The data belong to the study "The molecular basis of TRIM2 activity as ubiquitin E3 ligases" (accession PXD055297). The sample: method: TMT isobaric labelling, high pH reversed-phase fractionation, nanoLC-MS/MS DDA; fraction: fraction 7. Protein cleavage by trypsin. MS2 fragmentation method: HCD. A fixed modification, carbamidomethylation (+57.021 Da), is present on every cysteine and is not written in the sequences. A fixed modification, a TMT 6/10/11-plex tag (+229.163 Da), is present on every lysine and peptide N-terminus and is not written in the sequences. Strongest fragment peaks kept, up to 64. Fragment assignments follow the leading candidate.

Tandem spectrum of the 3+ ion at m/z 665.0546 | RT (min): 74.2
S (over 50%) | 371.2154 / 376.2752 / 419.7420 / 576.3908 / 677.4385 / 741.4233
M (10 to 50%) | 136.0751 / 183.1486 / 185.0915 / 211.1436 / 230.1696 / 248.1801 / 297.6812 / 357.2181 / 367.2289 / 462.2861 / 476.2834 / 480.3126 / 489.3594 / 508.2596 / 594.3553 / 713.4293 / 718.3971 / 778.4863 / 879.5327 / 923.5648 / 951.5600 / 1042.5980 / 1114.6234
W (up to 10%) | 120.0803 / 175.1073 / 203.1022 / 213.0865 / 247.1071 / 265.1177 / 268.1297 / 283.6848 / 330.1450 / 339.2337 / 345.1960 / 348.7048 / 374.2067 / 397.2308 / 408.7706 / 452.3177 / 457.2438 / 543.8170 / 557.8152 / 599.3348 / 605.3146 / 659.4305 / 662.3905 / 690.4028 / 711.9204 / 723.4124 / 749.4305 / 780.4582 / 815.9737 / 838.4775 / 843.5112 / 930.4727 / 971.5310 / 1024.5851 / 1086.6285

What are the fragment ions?
120.08  Imm-F
136.08  Imm-Y
175.11  int(TT-CO)
183.15  int(PL-CO)
185.09  int(TT-H2O)
203.10  int(TT)
211.14  int(PL)
230.17  cleaved tag
247.11  int(YT-H2O)
265.12  int(YT)
297.68  b3^2
339.23  a1
367.23  b1
371.22  b4^2
374.21  int(PLY)
376.28  y1
419.74  b5^2
452.32  a2
476.28  b6^2
480.31  b2
489.36  y2
557.82  b7^2
576.39  y3
594.36  b3
599.33  b8-H2O^2
659.43  y4-H2O
677.44  y4
713.43  a4
723.41  b4-H2O
741.42  b4
778.49  y5
838.48  b5
879.53  y6
923.56  a6
951.56  b6
1024.59  y7-H2O
1042.60  y7
1086.63  a7
1114.62  b7

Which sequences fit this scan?
HINFPLYTTTSIK
Estimated probability: 99%

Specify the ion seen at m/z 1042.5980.
The peak at m/z 1042.5980 is the ion y7, which here means the last 7 residues (YTTTSIK), charge 1+.

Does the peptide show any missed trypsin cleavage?
No missed cleavages.